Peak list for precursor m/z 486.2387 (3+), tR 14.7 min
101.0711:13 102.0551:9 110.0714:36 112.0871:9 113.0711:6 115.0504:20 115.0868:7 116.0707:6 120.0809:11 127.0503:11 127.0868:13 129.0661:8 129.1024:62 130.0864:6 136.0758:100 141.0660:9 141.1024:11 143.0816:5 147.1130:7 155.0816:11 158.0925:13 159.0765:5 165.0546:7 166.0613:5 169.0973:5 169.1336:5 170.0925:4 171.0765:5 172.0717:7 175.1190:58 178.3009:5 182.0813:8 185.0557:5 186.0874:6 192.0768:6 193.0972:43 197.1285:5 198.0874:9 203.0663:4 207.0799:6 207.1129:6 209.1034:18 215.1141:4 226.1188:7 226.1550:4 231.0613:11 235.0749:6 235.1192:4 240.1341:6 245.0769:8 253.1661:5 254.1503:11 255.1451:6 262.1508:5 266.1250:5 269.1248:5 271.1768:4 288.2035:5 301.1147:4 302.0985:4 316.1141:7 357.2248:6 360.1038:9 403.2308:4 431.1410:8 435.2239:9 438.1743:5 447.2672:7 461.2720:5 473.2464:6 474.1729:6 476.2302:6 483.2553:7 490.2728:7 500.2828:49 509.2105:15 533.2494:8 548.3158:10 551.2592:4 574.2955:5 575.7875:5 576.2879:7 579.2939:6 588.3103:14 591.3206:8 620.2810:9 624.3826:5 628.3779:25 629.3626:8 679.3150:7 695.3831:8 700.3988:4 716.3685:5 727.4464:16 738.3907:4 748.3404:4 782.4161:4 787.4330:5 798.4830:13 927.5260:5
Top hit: GGGGADDEAVKPVER (prob. 0.99)
Formula: C59H97N19O24
Monoisotopic mass: 1455.6954 Da
Error: -0.8 ppm
Intensity explained: 27%
Cleavages seen: 10 of 14
Protein match: Uncharacterized protein (O3P69_019719, A0AAW0T121)
Taxon: Scylla paramamosain
Order not shown by the fragments: G4-A5, V13-E14
Fragment annotation: 102.06 imm. E; 112.09 imm. R-NH3; 115.05 b2+; 158.09 y1-NH3+; 172.07 b3+; 175.12 y1+; 186.09 internal GGA; 301.11 internal GGAD; 302.10 internal ADD; 316.11 internal DEA; 360.10 internal DDE; 403.23 y3+; 431.14 internal ADDE; 483.26 y4-NH3+; 500.28 y4+; 579.29 y10++; 628.38 y5+; 727.45 y6+; 798.48 y7+; 927.53 y8+

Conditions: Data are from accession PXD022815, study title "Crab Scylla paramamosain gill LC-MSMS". In terms of species, the sample is from Scylla paramamosain. Gill proteins extracted with 8 M urea and sonication, cleaned up, separated by SDS-PAGE in five fractions, in-gel trypsin digestion, fractions pooled; C18 nanoLC with 194 min gradient on Orbitrap Fusion Lumos, DDA HCD; MaxQuant LFQ. The proteins were cleaved with trypsin. The peptide ions were fragmented by HCD; the mass spectrometer was Orbitrap Fusion Lumos.